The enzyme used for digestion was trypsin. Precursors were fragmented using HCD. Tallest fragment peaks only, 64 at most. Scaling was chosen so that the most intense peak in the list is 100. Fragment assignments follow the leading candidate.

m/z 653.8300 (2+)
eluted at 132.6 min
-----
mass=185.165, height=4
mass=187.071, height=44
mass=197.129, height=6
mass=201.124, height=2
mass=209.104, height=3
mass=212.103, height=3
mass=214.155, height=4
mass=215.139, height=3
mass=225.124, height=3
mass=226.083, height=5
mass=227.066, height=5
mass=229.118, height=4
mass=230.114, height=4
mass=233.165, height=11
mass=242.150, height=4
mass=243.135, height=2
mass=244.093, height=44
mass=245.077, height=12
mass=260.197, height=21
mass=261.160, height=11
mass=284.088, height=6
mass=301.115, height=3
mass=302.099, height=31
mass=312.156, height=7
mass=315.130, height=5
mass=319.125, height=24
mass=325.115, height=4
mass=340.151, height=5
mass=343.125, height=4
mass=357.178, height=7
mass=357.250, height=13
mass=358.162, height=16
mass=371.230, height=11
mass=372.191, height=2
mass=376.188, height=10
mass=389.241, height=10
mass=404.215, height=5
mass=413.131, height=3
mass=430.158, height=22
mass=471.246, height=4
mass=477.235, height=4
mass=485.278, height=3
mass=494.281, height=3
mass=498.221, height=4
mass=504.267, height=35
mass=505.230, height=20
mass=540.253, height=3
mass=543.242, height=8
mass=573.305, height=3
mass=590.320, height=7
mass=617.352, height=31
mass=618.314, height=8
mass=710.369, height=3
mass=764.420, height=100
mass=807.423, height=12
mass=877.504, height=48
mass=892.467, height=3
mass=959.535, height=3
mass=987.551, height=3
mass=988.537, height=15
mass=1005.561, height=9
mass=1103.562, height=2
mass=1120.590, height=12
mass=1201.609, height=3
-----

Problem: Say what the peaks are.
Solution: [(260.20, "y(2)"), (389.24, "y(3)"), (504.27, "y(4)"), (617.35, "y(5)"), (764.42, "y(6)"), (877.50, "y(7)"), (1005.56, "y(8)"), (1120.59, "y(9)"), (187.07, "b(2)"), (302.10, "b(3)"), (430.16, "b(4)"), (543.24, "b(5)"), (371.23, "y(3)-18"), (987.55, "y(8)-18"), (988.54, "y(8)-17"), (494.28, "y(8)-18^2"), (1103.56, "y(9)-17"), (284.09, "b(3)-18"), (413.13, "b(4)-17"), (201.12, "int. ID-28"), (214.16, "int. QI-28"), (215.14, "int. EL-28"), (225.12, "int. EL-18"), (227.07, "int. DE-18"), (229.12, "int. ID"), (233.17, "int. IF-28"), (242.15, "int. QI"), (243.14, "int. EL"), (244.09, "int. DQ"), (245.08, "int. DE"), (261.16, "int. IF"), (315.13, "int. ADQ"), (340.15, "int. IDE-18"), (357.18, "int. DQI"), (358.16, "int. IDE"), (376.19, "int. FID"), (471.25, "int. IDEL"), (505.23, "int. FIDE")]

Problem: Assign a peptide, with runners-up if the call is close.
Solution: DADQIFIDELK 0.99

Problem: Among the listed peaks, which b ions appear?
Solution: b2, b3, b4 and b5.